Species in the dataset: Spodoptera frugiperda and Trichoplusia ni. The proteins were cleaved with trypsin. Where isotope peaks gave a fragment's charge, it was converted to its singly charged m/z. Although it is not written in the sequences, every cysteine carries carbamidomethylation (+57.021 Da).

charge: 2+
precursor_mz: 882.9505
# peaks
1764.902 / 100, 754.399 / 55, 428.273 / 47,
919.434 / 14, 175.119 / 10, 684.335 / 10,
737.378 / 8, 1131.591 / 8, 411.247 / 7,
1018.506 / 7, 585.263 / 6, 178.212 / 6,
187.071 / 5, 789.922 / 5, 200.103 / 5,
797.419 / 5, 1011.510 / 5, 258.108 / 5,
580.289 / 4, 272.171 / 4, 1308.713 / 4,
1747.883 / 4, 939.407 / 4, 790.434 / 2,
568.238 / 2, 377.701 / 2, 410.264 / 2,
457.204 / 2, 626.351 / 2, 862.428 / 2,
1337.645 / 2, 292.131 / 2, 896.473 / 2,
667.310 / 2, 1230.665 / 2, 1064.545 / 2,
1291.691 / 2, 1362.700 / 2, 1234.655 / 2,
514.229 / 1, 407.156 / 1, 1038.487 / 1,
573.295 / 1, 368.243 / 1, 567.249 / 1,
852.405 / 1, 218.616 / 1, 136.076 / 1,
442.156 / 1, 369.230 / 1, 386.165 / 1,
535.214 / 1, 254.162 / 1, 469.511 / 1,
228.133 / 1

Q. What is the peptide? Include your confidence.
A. GEAQAGAVIVDPNDPRR (prob. 99%)

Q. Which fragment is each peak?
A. 1764.902 (precursor) | 754.399 (y6) | 428.273 (y3) | 175.119 (y1) | 684.335 (b8) | 737.378 (y6-NH3) | 411.247 (y3-NH3) | 585.263 (b7) | 187.071 (b2) | 789.922 (y15²⁺) | 200.103 (internal AQ) | 797.419 (b9) | 1011.510 (b11) | 258.108 (b3) | 580.289 (internal PNDPR) | 1308.713 (y12) | 568.238 (b7-NH3) | 410.264 (y3-H2O) | 457.204 (b5) | 626.351 (y11²⁺) | 1337.645 (b14) | 896.473 (b10) | 667.310 (b8-NH3) | 1064.545 (y9-NH3) | 1291.691 (y12-NH3) | 1362.700 (y13-NH3) | 1234.655 (y11-NH3) | 514.229 (b6) | 567.249 (b7-H2O) | 852.405 (y7-NH3) | 442.156 (internal DPND) | 386.165 (b4) | 254.162 (internal PR) | 228.133 (internal GAV)

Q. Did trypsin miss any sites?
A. 1 left uncut: after R16.

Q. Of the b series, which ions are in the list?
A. b2, b3, b4, b5, b6, b7, b8, b9, b10, b11 and b14.

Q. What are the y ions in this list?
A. y1, y3, y6, y11, y12 and y15.

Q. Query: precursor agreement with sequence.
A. Calculated m/z 882.9530 implies an error of -2.8 ppm.